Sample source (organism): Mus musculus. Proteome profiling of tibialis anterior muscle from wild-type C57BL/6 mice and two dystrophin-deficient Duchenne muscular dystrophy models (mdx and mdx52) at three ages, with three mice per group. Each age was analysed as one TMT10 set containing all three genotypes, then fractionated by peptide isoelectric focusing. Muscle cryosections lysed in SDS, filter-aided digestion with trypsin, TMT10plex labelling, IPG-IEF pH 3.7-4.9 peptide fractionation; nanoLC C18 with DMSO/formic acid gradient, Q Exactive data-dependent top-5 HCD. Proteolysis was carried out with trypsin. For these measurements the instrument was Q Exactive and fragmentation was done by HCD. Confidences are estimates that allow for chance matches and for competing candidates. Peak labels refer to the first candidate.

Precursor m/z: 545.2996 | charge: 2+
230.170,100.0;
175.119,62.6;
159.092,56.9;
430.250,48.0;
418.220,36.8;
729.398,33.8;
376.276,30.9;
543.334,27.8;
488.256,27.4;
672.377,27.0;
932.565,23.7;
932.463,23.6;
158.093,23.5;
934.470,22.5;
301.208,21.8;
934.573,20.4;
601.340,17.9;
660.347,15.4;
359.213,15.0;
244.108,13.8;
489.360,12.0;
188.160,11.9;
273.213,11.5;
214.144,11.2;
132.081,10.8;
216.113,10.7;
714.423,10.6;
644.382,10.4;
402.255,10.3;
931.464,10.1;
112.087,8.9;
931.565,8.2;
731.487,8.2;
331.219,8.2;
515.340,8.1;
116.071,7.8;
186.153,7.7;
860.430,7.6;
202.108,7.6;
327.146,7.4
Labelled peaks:
ion	m/z
y1	175.119
y3	418.220
y5	660.347
b1	301.208
b2	430.250
b3	543.334
b4	672.377
b5	729.398
y1-NH3	158.093
a1	273.213
a2	402.255
a3	515.340
a4	644.382
internal-GW-CO	216.113
internal-GW	244.108
imm R-NH3	112.087
imm W	159.092
tag ion	230.170
Candidate peptides:
  [TMT6plex]-AELEGWR (0.99)
Theoretical neutral mass: 1088.5817 Da; Error: +2.7 ppm; Matched intensity: 63%; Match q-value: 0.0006; Protein: Sarcolemmal membrane-associated protein (Slmap, Q3URD3); Observed mass: 1088.585 Da; Residues whose order the peaks leave open: none